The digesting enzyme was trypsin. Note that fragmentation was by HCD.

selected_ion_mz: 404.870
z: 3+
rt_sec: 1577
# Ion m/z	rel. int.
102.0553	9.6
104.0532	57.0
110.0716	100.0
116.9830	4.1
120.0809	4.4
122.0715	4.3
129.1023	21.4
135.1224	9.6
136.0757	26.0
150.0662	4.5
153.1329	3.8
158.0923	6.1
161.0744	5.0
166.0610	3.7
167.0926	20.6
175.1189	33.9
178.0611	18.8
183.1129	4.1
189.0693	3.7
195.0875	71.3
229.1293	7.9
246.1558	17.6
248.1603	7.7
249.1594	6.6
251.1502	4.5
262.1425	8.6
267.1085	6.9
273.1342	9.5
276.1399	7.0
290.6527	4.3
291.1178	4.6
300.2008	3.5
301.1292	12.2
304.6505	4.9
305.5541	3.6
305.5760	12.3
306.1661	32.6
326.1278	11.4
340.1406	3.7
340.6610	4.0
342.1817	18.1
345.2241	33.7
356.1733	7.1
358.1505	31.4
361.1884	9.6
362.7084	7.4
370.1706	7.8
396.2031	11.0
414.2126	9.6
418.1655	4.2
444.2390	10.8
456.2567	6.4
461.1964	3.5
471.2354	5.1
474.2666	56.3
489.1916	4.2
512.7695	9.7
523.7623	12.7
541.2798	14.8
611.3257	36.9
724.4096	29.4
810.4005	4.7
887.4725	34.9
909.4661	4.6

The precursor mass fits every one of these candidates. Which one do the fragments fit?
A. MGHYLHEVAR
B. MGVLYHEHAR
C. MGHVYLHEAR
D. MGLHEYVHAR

The answer is A.

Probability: 99%
Matched peaks: Imm-E 102.06 | Imm-M 104.05 | Imm-H 110.07 | Imm-Y 136.08 | y(1)-17 158.09 | a(2) 161.07 | GH-28 internal 167.09 | y(1) 175.12 | b(2) 189.07 | GH internal 195.09 | y(2)-17 229.13 | y(2) 246.16 | LH internal 251.15 | HE internal 267.11 | HY-28 internal 273.13 | HY internal 301.13 | y(5)^2 306.17 | b(3) 326.13 | y(8)^3 342.18 | y(3) 345.22 | GHY internal 358.15 | y(9)^3 361.19 | y(6)^2 362.71 | b(6)^2 370.17 | HYL internal 414.21 | y(7)^2 444.24 | y(4)-18 456.26 | a(4) 461.20 | GHYL internal 471.24 | y(4) 474.27 | b(4) 489.19 | y(8)^2 512.77 | y(9)^2 541.28 | y(5) 611.33 | y(6) 724.41 | y(7) 887.47